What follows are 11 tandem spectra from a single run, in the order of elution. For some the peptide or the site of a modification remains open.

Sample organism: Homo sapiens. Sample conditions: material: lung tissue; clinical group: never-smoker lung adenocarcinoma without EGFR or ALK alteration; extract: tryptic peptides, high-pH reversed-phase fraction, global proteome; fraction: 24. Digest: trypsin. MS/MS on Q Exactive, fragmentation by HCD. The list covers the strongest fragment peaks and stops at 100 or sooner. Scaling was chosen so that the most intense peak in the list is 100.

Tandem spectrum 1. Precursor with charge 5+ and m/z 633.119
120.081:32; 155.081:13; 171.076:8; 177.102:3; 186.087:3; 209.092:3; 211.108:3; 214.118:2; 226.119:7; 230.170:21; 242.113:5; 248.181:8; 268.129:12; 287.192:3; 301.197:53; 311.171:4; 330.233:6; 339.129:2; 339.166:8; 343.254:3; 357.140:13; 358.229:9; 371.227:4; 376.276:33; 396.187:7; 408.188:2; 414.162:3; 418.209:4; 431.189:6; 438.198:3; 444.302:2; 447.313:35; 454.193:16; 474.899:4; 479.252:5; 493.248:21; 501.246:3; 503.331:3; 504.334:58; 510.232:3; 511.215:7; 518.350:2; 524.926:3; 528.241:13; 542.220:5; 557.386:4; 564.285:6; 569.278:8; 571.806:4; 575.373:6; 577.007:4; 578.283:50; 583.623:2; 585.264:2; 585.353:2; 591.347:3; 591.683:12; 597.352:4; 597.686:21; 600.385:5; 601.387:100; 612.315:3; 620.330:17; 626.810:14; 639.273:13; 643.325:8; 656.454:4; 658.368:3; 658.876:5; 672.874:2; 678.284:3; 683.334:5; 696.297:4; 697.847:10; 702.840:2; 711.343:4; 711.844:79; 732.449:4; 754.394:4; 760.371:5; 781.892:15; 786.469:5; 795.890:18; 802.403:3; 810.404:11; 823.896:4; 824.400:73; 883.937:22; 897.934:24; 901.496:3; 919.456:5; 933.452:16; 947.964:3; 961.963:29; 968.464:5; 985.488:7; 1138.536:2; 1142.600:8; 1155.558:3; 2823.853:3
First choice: [TMT6plex]-GAP[Oxidation]GDRGEP[Oxidation]GPP[Oxidation]GPAGFAGPP[Oxidation]GADGQPGAK[TMT6plex]
Confidence: 70%
Also possible: anything else - 30%
Fragment matches:
immonium F	120.081
int GP	155.081
int P[Oxidation]G	171.076
int GQ	186.087
int PP[Oxidation]	211.108
int QP	226.119
cleaved tag	230.170
int AP[Oxidation]G	242.113
int P[Oxidation]GP	268.129
b1	287.192
y4^2	301.197
a2	330.233
int P[Oxidation]GPA	339.166
int AP[Oxidation]GD	357.140
b2	358.229
y1	376.276
int P[Oxidation]GPAG	396.187
int P[Oxidation]GADG	414.162
int P[Oxidation]GPP[Oxidation]G	438.198
y2	447.313
int PP[Oxidation]GAD	454.193
b8^2	493.248
int PAGFAG	501.246
y3	504.334
int PP[Oxidation]GADG	511.215
int P[Oxidation]GADGQ	542.220
b10-H2O^2	569.278
y10^2	571.806
b10^2	578.283
y4	601.387
y11^2	620.330
b11^2	626.810
b5	643.325
b12^2	683.334
b13-H2O^2	702.840
b13^2	711.844
b14^2	760.371
y6	786.469
b15^2	795.890
b16^2	824.400
b17^2	897.934
y7	901.496
b18^2	933.452
b19^2	961.963
b8-NH3	968.464
b8	985.488
b10-NH3	1138.536
y10	1142.600
b10	1155.558

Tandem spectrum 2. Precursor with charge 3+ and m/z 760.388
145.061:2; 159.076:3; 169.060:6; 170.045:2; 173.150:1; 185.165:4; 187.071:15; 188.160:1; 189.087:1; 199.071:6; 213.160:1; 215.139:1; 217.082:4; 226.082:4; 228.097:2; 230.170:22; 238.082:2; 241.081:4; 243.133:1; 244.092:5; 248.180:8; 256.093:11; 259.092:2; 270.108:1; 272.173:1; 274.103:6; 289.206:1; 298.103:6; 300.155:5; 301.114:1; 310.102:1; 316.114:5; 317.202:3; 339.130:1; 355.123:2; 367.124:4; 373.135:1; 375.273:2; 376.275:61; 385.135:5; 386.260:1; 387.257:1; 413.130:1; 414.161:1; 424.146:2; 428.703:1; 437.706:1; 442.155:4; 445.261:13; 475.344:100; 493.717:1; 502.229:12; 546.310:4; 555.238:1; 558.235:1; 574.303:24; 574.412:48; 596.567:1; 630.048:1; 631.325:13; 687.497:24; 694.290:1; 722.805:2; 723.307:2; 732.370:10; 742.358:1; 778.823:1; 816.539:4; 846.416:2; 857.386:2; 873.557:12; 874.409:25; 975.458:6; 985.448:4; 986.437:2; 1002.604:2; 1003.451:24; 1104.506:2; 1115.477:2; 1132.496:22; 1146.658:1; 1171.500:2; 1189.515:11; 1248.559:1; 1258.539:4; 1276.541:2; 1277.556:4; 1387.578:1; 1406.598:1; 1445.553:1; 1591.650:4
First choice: [TMT6plex]-SQEGENEEGSEGELVVK[TMT6plex] at M+1
Confidence: 99%
Fragment matches:
int GS	145.061
int EG-CO	159.076
int EG-H2O	169.060
int LV-CO	185.165
int EG	187.071
int SE-CO	189.087
int SE-H2O	199.071
int LV	213.160
int EL-CO	215.139
int SE	217.082
int EN-H2O	226.082
cleaved tag	230.170
int EE-H2O	241.081
int EL	243.133
int EN	244.092
int EGS-H2O	256.093
int EE	259.092
int EGS	274.103
a1	289.206
int EGE-H2O	298.103
int GEL	300.155
int GEN	301.114
int EGE	316.114
b1	317.202
int ENE-H2O	355.123
int ENE	373.135
y1	376.275
b2	445.261
y2	475.344
a3	546.310
b3	574.303
y3	574.412
b4	631.325
y4	687.497
b5-H2O	742.358
y5	816.539
a6	846.416
b6-NH3	857.386
y6	873.557
b6	874.409
a7	975.458
b7-H2O	985.448
y7	1002.604
b7	1003.451
a8	1104.506
b8-NH3	1115.477
b8	1132.496
y9	1146.658
b9-H2O	1171.500
b9	1189.515
a10	1248.559
b10-H2O	1258.539
b10	1276.541
b11-H2O	1387.578
b13	1591.650

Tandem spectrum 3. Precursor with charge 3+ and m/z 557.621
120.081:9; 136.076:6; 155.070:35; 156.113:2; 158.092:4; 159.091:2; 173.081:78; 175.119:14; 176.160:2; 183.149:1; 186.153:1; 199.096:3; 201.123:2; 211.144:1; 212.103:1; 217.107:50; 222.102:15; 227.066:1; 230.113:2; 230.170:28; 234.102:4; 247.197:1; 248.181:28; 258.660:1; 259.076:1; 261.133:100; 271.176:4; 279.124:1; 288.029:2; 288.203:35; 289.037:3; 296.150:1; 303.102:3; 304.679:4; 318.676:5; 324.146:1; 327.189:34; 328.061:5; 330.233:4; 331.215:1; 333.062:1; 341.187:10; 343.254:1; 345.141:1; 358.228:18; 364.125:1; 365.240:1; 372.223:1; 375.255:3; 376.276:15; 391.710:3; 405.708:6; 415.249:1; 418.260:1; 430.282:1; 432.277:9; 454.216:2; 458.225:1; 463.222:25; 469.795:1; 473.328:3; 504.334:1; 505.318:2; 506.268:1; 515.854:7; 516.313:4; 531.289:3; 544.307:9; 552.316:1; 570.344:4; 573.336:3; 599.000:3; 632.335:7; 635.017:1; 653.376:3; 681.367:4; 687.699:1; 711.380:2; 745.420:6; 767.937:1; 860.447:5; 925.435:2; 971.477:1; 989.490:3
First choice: [TMT6plex]-QWHEDITQDLR at M+1
Confidence: 99%
Fragment matches:
y1-NH3	158.092
immonium W	159.091
y1	175.119
cleaved tag	230.170
y2-NH3	271.176
y2	288.203
a1	330.233
b3^2	341.187
int TQD	345.141
b1	358.228
b4^2	405.708
b5-H2O^2	454.216
int DITQ	458.225
b5^2	463.222
a2	516.313
y4	531.289
b2	544.307
y5	632.335
a3	653.376
b3	681.367
y6	745.420
y7	860.447
b5	925.435
y8-H2O	971.477
y8	989.490

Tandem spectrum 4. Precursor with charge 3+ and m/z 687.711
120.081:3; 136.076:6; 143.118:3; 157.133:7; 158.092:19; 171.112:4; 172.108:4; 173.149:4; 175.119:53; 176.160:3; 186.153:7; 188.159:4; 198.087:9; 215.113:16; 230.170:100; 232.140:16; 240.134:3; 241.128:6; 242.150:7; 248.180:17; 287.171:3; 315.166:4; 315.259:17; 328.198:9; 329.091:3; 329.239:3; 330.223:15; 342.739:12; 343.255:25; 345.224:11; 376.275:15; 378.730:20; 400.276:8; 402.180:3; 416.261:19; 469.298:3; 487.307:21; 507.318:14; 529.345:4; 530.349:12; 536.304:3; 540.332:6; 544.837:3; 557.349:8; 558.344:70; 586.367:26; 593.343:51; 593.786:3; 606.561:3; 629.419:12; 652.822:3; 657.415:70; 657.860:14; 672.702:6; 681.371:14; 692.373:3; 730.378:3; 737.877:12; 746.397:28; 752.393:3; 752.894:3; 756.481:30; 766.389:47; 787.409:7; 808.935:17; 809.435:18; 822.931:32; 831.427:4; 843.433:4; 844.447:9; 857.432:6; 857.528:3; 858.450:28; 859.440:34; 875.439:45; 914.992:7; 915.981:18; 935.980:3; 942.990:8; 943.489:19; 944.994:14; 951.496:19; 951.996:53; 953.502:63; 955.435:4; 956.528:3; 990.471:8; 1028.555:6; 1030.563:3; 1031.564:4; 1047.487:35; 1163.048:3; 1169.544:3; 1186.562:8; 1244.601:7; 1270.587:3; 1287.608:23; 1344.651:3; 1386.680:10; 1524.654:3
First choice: [TMT6plex]-LGSAVVTRGDEC[Carbamidomethyl]GLALGR at M+1
Confidence: 99%
Fragment matches:
int AV-CO	143.118
y1-NH3	158.092
int AV	171.112
y1	175.119
y2-NH3	215.113
cleaved tag	230.170
y2	232.140
int GLA	242.150
int GSAV	315.166
a1	315.259
y3-NH3	328.198
b1	343.255
y3	345.224
b2	400.276
int C[Carbamidomethyl]GLA	402.180
y4	416.261
b3-H2O	469.298
b3	487.307
b8^2	507.318
y5	529.345
a4	530.349
b4-H2O	540.332
b4	558.344
y6	586.367
b10^2	593.343
y11-NH3^2	593.786
a5	629.419
y12^2	652.822
b5	657.415
b11^2	657.860
precursor-H2O^3	681.371
b12^2	737.877
y7	746.397
b6	756.481
b13^2	766.389
y15^2	787.409
b14^2	822.931
y8-H2O	857.432
b7	857.528
b15^2	858.450
y17^2	859.440
y8	875.439
b16^2	914.992
y9	990.471
precursor^2	1030.563
y10	1047.487
y11-NH3	1186.562
y12-NH3	1287.608
y13-NH3	1386.680

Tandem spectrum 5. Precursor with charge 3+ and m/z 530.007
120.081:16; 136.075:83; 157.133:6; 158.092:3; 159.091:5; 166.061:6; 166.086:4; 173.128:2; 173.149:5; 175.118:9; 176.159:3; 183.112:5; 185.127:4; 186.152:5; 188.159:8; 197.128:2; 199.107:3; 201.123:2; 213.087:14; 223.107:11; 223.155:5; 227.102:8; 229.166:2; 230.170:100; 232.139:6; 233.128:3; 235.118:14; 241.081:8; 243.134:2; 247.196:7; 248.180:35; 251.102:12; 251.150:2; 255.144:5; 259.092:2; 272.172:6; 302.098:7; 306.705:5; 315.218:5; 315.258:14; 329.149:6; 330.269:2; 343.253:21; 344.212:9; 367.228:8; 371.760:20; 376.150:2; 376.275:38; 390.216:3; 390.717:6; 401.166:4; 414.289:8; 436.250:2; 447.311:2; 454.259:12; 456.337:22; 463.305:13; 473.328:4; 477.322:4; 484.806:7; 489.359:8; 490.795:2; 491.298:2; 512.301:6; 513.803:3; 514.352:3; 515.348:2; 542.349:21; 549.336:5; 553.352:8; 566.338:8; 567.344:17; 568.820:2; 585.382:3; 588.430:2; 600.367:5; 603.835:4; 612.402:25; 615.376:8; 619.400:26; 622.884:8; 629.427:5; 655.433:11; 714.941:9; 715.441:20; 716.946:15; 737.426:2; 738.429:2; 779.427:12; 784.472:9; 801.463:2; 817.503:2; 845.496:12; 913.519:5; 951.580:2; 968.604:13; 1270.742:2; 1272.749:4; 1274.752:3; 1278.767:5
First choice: [TMT6plex]-ILYPEIPRK[TMT6plex] at M+1
Confidence: 99%
Fragment matches:
immonium Y	136.075
cleaved tag	230.170
y3-NH3^2	306.705
y3^2	315.218
a1	315.258
b1	343.253
y4^2	371.760
y1	376.275
b2	456.337
y6^2	484.806
y2-NH3	515.348
y7^2	566.338
y3-NH3	612.402
b3	619.400
y8^2	622.884
y3	629.427
a5	817.503
b5	845.496
y6-NH3	951.580
y6	968.604

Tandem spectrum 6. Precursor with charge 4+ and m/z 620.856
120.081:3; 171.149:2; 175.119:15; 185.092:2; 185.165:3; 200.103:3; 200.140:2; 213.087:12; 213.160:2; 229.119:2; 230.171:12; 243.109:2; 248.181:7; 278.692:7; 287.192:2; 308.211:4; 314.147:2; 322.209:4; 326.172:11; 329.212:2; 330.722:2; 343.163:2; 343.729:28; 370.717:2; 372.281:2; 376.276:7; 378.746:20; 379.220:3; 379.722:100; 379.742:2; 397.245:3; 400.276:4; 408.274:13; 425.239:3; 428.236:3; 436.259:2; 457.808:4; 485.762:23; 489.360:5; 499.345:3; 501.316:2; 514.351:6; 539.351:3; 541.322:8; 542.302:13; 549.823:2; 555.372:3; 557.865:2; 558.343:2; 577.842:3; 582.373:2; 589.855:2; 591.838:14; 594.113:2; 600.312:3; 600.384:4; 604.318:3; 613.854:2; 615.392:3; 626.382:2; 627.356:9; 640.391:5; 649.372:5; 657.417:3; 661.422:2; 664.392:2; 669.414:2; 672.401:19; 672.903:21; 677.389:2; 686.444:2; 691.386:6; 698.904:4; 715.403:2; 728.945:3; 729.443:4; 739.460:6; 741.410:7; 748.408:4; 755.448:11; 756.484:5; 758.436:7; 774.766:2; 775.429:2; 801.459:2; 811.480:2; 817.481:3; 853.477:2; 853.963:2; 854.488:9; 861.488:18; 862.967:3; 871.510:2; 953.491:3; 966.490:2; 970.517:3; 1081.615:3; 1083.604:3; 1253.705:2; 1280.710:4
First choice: [TMT6plex]-GLRSDPDLVAQNIDVVLNRR at M+1
Confidence: 99%
Fragment matches:
y1	175.119
int DP-CO	185.092
int LV-CO	185.165
int AQ	200.103
int DP	213.087
int LV	213.160
int DL	229.119
cleaved tag	230.171
int QN	243.109
b3^2	278.692
b1	287.192
int AQN	314.147
b4^2	322.209
int PDL	326.172
y5^2	329.212
int NID	343.163
b5-H2O^2	370.717
a2	372.281
y6^2	378.746
b5^2	379.722
b2	400.276
int PDLV	425.239
y3-NH3	428.236
y7^2	436.259
b7^2	485.762
b3-NH3	539.351
y4-NH3	541.322
b8^2	542.302
y9^2	549.823
y4	558.343
b9^2	591.838
y10^2	613.854
b4-NH3	626.382
b10^2	627.356
y5-NH3	640.391
y11^2	649.372
y5	657.417
b11^2	691.386
y12^2	698.904
y6-NH3	739.460
b5-NH3	741.410
b12^2	748.408
y13^2	755.448
y6	756.484
b5	758.436
y7-NH3	854.488
y15^2	861.488
y7	871.510
b7-NH3	953.491
b7	970.517
y9-NH3	1081.615
b8	1083.604
b10	1253.705
y11-NH3	1280.710

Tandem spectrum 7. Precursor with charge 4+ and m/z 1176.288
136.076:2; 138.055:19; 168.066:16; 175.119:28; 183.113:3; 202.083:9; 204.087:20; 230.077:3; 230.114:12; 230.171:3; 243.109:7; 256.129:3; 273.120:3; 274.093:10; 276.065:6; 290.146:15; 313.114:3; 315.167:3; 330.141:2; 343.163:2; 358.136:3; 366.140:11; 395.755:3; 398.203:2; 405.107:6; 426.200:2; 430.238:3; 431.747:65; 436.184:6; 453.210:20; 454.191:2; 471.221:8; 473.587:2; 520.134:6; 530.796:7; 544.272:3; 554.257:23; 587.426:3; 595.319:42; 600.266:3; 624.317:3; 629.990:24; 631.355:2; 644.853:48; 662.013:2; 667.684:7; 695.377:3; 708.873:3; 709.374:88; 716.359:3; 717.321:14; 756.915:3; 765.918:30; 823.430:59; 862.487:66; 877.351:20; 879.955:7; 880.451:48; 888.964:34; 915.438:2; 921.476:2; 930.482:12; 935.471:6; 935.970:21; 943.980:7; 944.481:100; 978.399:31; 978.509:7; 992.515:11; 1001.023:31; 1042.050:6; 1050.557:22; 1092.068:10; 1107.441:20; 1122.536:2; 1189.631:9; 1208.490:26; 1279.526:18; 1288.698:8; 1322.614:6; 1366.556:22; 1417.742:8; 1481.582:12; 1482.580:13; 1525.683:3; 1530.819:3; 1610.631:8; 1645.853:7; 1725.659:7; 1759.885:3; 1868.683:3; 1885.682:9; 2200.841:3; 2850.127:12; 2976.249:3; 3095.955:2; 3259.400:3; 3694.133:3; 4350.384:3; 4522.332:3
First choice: [TMT6plex]-K[TMT6plex]C[Carbamidomethyl]DPTEVELDNQIVTATQSNIC[Carbamidomethyl]DEDSATETC[Carbamidomethyl]YTYDR at M+2
Confidence: 50%
Also possible: [TMT6plex]-K[TMT6plex]C[Carbamidomethyl]DPTEVELDNQIVTATQSN[Deamidated]IC[Carbamidomethyl]DEDSATETC[Carbamidomethyl]YTYDR at M+1 - 45%
A deamidated peptide is hard to tell from a heavier isotope of the unmodified one.
Fragment matches (top candidate):
immonium Y	136.076
y1	175.119
int SN	202.083
int DN	230.077
int TQ	230.114
cleaved tag	230.171
int NQ	243.109
y2-NH3	273.120
int C[Carbamidomethyl]D	276.065
y2	290.146
int SNI	315.167
int QSN	330.141
int LDN	343.163
int DNQ	358.136
int C[Carbamidomethyl]DE	405.107
b3^2	431.747
y3-NH3	436.184
y3	453.210
int LDNQ	471.221
int C[Carbamidomethyl]DED	520.134
b5^2	530.796
y4	554.257
b1	587.426
b6^2	595.319
b7^2	644.853
b8^2	709.374
y5	717.321
b9-H2O^2	756.915
b9^2	765.918
b10^2	823.430
b3	862.487
y6	877.351
b11^2	880.451
b12-H2O^2	935.471
b12-NH3^2	935.970
b12^2	944.481
y7	978.399
b13-NH3^2	992.515
b13^2	1001.023
b14-NH3^2	1042.050
b14^2	1050.557
b15-H2O^2	1092.068
y8	1107.441
b6	1189.631
y9	1208.490
y10	1279.526
b7	1288.698
y11	1366.556
b8	1417.742
y12	1481.582
y12 iso1	1482.580
b9	1530.819
y13	1610.631
b10	1645.853
y14	1725.659
b11	1759.885
y15	1885.682

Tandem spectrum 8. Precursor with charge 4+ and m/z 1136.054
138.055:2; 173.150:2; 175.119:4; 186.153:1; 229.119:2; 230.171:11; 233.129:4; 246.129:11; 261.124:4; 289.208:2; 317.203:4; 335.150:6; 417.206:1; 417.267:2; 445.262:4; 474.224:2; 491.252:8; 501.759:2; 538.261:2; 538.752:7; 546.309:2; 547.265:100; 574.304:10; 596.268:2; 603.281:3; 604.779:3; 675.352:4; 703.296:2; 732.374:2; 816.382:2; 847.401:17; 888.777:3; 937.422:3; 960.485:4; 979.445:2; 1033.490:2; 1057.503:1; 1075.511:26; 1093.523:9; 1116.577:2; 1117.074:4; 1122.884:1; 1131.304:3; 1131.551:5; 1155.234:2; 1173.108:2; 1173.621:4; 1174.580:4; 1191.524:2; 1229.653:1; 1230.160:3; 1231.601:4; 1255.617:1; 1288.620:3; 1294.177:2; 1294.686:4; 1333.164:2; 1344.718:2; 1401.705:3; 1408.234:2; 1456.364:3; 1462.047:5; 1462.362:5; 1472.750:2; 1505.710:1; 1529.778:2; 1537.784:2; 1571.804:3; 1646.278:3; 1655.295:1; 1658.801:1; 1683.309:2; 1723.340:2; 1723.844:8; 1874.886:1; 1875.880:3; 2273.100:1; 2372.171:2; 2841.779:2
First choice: [TMT6plex]-SQETGDLDVGGLQETDK[TMT6plex]IIEVEEEQ[Deamidated]EDPYLNDRC[Carbamidomethyl]R at M+2
Confidence: 55%
Also possible: [TMT6plex]-SQETGDLDVGGLQETDK[TMT6plex]IIEVEEEQEDPYLNDRC[Carbamidomethyl]R at M+3 - 35%
A deamidated peptide is hard to tell from a heavier isotope of the unmodified one.
Fragment matches (top candidate):
y1	175.119
int DL	229.119
cleaved tag	230.171
int PY-CO	233.129
y3^2	246.129
int PY	261.124
a1	289.208
b1	317.203
y2	335.150
y6^2	417.206
a2	417.267
b2	445.262
y3-NH3	474.224
y3	491.252
y8-H2O^2	538.261
y8-NH3^2	538.752
a3	546.309
y8^2	547.265
b3	574.304
y9-NH3^2	596.268
int PYLND	603.281
y9^2	604.779
b4	675.352
y5-NH3	703.296
b5	732.374
y6-NH3	816.382
b6	847.401
b7	960.485
y7-NH3	979.445
b8-H2O	1057.503
b8	1075.511
y8	1093.523
b17^2	1116.577
b17^2 iso1	1117.074
precursor-NH3^4	1131.304
precursor-NH3^4 iso1	1131.551
b18^2	1173.108
b9	1174.580
y9-NH3	1191.524
b19^2	1229.653
b19^2 iso1	1230.160
b10	1231.601
b11	1288.620
b20^2	1294.177
b20^2 iso1	1294.686
y19^2	1333.164
b12	1401.705
b22^2	1408.234
b23^2	1472.750
y22^2	1505.710
b13	1529.778
y25-NH3^2	1646.278
b14	1658.801
y26^2	1683.309
b27^2	1723.844
b16	1874.886
b16 iso1	1875.880

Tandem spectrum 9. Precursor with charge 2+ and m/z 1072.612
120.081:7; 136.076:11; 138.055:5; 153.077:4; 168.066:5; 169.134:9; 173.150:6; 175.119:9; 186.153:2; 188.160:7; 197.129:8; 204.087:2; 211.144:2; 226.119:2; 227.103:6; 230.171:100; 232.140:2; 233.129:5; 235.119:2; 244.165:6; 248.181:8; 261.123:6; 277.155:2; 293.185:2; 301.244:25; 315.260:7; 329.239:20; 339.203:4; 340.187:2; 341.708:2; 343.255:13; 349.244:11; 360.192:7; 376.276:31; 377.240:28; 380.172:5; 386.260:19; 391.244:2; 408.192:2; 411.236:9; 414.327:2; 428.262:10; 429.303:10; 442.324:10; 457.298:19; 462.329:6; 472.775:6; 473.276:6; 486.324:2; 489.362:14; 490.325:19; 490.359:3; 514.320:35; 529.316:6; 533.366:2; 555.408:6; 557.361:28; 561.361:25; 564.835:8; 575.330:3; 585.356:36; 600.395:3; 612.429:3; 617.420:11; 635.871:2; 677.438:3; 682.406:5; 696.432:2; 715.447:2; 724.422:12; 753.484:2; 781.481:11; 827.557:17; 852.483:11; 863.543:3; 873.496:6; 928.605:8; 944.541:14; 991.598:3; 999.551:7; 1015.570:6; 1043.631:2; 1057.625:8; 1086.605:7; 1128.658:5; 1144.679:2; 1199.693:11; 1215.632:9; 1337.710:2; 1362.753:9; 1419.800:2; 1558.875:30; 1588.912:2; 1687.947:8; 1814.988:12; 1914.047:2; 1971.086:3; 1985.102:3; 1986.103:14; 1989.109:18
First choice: [TMT6plex]-FIAYQFTDTPLQIK[TMT6plex] at M+1
Confidence: 99%
Fragment matches:
immonium F	120.081
immonium Y	136.076
cleaved tag	230.171
int PLQ	339.203
a1	349.244
y1	376.276
b1	377.240
a2	462.329
y2	489.362
b2	490.325
a3	533.366
b3	561.361
y3-NH3	600.395
y3	617.420
a4	696.432
b4	724.422
y5	827.557
b5	852.483
y6	928.605
b6	999.551
y7	1043.631
y8	1144.679
b8	1215.632
y10	1419.800

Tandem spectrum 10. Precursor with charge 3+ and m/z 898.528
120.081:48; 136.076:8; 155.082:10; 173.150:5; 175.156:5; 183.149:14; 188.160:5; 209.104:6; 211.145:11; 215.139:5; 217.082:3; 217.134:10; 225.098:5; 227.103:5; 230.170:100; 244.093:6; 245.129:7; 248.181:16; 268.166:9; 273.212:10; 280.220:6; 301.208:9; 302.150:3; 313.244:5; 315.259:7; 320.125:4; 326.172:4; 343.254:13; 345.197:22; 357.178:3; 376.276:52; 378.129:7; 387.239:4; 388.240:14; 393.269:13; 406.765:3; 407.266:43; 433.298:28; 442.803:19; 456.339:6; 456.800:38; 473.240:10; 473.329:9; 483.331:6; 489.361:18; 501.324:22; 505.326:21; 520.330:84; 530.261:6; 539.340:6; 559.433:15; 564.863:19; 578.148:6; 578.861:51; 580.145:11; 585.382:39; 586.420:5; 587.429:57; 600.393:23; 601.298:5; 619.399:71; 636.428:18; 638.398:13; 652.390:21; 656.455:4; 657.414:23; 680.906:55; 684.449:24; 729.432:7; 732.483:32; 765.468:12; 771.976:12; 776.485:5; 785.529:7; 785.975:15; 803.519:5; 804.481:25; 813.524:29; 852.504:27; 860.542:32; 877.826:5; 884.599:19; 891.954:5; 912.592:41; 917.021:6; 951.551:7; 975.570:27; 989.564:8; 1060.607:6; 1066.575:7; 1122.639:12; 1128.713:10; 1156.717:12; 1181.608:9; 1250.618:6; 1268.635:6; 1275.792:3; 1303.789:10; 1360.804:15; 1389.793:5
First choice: [TMT6plex]-K[TMT6plex]PEVPFFGPLFDGAIVSGK[TMT6plex] at M+1
Confidence: 99%
Fragment matches:
immonium F	120.081
int GP	155.082
int PL-CO	183.149
int PL	211.145
int PF-CO	217.134
int PE	227.103
cleaved tag	230.170
int DGA	244.093
int PF	245.129
int GPL	268.166
int FGP	302.150
int FDG	320.125
int PEV	326.172
int DGAI	357.178
y1	376.276
b3^2	407.266
y2	433.298
b4^2	456.800
int EVPF	473.240
b5^2	505.326
y3	520.330
int PLFDG	530.261
a1	559.433
b6^2	578.861
b1	587.429
int PLFDGA	601.298
y4	619.399
b7^2	652.390
b8^2	680.906
b9^2	729.432
y5	732.483
a3	785.529
b10^2	785.975
y6	803.519
b3	813.524
y7	860.542
a4	884.599
b4	912.592
b12^2	917.021
y8	975.570
y9	1122.639
a6	1128.713
b6	1156.717
a7	1275.792
b7	1303.789
b8	1360.804
y12	1389.793

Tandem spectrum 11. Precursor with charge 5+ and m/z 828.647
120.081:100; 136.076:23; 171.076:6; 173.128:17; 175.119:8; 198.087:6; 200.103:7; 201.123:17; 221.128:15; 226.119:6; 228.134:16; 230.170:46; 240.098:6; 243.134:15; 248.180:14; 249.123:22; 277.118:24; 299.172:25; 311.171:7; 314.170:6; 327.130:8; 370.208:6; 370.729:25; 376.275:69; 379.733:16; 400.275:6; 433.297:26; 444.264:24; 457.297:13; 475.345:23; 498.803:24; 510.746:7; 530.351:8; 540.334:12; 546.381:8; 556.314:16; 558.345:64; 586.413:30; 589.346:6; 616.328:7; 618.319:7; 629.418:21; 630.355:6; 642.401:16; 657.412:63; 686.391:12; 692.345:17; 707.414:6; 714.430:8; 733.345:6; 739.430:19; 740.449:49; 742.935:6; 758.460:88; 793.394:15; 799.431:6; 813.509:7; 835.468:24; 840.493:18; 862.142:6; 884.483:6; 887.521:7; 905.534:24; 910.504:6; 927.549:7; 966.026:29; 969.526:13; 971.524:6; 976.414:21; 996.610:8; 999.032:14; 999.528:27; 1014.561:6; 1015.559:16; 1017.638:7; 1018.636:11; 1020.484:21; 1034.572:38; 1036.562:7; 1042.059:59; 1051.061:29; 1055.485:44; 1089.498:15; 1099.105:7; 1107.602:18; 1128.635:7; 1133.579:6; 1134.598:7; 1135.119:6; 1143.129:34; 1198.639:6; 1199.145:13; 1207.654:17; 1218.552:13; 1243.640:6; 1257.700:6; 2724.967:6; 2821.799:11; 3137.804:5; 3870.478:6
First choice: [TMT6plex]-GIGTVTFEQSIEAVQAISM[Oxidation]FNGQLLFDRPMHVK[TMT6plex] at M+1
Confidence: 95%
Fragment matches:
immonium F	120.081
cleaved tag	230.170
int AVQ	299.172
int IEA	314.170
int AVQA	370.208
y1	376.275
b2	400.275
b3	457.297
y2	475.345
y6^2	498.803
a4	530.351
b4-H2O	540.334
y7^2	556.314
b4	558.345
a5	629.418
b5	657.412
y9^2	686.391
b6-H2O	740.449
y10^2	742.935
b6	758.460
y12^2	835.468
y5	840.493
b7-H2O	887.521
b7	905.534
y14^2	966.026
b8	1034.572